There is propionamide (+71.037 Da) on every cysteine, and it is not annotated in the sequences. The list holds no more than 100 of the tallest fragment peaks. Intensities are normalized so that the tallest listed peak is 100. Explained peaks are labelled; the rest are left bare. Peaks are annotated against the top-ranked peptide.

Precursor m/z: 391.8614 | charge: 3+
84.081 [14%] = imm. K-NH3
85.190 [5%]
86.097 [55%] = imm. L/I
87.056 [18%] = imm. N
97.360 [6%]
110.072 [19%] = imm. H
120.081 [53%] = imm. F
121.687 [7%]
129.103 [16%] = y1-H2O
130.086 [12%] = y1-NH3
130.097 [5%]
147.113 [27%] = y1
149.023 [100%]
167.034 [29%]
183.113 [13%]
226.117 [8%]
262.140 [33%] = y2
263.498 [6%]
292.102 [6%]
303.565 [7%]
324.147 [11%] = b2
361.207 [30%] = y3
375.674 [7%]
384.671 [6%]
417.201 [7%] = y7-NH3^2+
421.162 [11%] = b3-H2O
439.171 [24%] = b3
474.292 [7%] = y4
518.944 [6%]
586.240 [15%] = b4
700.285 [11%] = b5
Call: HWDFNIVDK
Probability correct: 0.99
Mods: none
Molecular formula: C55H76N14O15
Calculated mass: 1172.5615 Da
Precursor error: +0.8 ppm
Bonds covered: 7 of 8
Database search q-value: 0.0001
Protein match: Phospholipase B-like 1 (PLBD1, Q9GL30)
Protein's organism: Bos taurus
Observed mass: 1172.562 Da
Residues the ladder does not order: H1-W2

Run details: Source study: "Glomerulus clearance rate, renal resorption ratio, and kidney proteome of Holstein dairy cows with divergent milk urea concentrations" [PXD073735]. Sample source (organism): Bos taurus. Recorded for this sample: strain: German Holstein; material: kidney cortex and medulla; medium: total mixed ration, 15% crude protein. The protease used was trypsin. MS used: Q Exactive HF.